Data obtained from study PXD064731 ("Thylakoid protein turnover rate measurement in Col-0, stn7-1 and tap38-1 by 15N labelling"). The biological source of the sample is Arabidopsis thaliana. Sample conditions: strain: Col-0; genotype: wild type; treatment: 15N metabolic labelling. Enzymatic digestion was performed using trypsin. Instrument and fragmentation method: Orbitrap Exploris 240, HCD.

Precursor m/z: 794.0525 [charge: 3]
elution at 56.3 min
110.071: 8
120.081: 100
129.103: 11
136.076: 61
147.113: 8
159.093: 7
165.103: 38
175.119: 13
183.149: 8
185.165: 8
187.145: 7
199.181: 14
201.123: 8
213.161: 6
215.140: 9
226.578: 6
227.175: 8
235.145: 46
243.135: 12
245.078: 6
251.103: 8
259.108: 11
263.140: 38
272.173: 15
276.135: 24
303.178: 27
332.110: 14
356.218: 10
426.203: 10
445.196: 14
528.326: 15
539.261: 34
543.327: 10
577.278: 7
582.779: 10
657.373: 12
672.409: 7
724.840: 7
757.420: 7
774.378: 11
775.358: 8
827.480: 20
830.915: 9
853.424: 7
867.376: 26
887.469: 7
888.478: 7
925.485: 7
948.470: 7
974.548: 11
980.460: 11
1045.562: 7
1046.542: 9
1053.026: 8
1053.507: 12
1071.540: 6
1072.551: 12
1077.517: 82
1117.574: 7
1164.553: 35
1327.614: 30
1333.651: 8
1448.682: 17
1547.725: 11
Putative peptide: FQSDELLVDDDEFGLEGAKPR [very strong, 99%]
PTMs: none
Molecular formula: C104H158N26O38
Precursor mass error: +5.3 ppm
Bond coverage: 12 of 20
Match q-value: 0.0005
Precursor neutral mass: 2379.136 Da
Peptide ends: one end was not made by the enzyme
Residues whose order the peaks leave open: F1-Q2, S3-E5, D10-E12, G14-L15, G17-K19
Assignments:
120.081 → imm. F
276.135 → b2
827.480 → y8
1448.682 → y13
528.326 → y5
272.173 → y2
332.110 → int(SDE)
445.196 → int(SDEL)
175.119 → y1
657.373 → y6
259.108 → b2-NH3
974.548 → y9
1547.725 → y14
774.378 → y14²⁺
356.218 → int(ELL)
830.915 → y15²⁺
1053.026 → y19²⁺
1333.651 → y12
724.840 → y13²⁺
887.469 → y16²⁺